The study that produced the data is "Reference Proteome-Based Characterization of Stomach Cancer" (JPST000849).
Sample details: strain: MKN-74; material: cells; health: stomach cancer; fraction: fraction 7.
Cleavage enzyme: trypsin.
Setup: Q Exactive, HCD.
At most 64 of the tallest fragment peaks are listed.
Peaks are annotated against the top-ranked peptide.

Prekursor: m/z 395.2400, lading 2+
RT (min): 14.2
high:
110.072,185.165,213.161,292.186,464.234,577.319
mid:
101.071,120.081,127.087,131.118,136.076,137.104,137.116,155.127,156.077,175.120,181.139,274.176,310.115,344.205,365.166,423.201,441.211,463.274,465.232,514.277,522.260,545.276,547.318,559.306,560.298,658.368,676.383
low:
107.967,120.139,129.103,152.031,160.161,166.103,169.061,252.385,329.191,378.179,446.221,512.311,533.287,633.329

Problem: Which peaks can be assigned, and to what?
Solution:
* 155.13 = y1 +K(+8.01)
* 292.19 = y2 +H
* 464.23 = y4 +GD
* 577.32 = y5 +I
* 676.38 = y6 +V
* 213.16 = b2 +LV
* 137.12 = y1-H2O
* 274.18 = y2-H2O
* 446.22 = y4-H2O
* 559.31 = y5-H2O
* 560.30 = y5-NH3
* 185.17 = a2
* 310.12 = internal-GDH
* 423.20 = internal-IGDH
* 110.07 = H immonium

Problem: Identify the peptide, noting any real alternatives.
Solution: LVIGDHK(+8.01) (99%)

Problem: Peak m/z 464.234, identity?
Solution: The ion at m/z 464.234 is y4, corresponding to the last 4 residues (GDHK), charge 1+.

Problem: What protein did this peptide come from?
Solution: Small acidic protein (SMAP, O00193), residues 56 to 62.

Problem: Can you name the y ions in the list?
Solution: y1, y2, y4, y5 and y6.

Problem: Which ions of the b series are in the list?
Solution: b2.